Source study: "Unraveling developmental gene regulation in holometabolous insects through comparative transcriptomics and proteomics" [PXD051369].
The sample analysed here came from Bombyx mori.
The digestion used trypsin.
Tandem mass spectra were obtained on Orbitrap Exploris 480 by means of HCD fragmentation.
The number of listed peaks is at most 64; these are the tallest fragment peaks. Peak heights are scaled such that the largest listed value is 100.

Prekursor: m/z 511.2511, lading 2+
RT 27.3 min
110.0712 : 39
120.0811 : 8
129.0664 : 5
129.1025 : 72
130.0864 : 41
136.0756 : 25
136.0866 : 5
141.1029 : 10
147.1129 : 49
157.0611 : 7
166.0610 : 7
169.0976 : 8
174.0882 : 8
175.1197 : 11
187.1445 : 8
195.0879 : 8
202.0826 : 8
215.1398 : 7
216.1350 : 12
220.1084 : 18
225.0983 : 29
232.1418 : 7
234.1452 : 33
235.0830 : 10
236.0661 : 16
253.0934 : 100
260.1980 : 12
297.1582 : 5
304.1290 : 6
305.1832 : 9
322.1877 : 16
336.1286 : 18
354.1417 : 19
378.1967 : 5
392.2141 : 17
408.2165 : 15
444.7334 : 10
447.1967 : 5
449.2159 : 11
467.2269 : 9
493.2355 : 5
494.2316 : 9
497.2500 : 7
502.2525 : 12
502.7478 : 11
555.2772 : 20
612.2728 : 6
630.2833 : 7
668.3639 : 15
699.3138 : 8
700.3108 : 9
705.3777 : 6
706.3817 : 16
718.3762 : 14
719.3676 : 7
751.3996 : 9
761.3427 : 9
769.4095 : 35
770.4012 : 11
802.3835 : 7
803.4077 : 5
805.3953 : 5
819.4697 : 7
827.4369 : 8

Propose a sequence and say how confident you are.
1) DHTIYSASK (confidence 99%)

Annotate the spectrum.
110.07 = immonium H, 129.10 = y1-H2O, 130.09 = y1-NH3, 136.08 = immonium Y, 147.11 = y1, 187.14 = int. TI-CO, 215.14 = int. TI, 216.14 = y2-H2O, 225.10 = a2, 234.15 = y2, 235.08 = b2-H2O, 253.09 = b2, 305.18 = y3, 336.13 = b3-H2O, 354.14 = b3, 392.21 = y4, 444.73 = y8-H2O²⁺, 449.22 = b4-H2O, 467.23 = b4, 555.28 = y5, 612.27 = b5-H2O, 630.28 = b5, 668.36 = y6, 699.31 = b6-H2O, 751.40 = y7-H2O, 769.41 = y7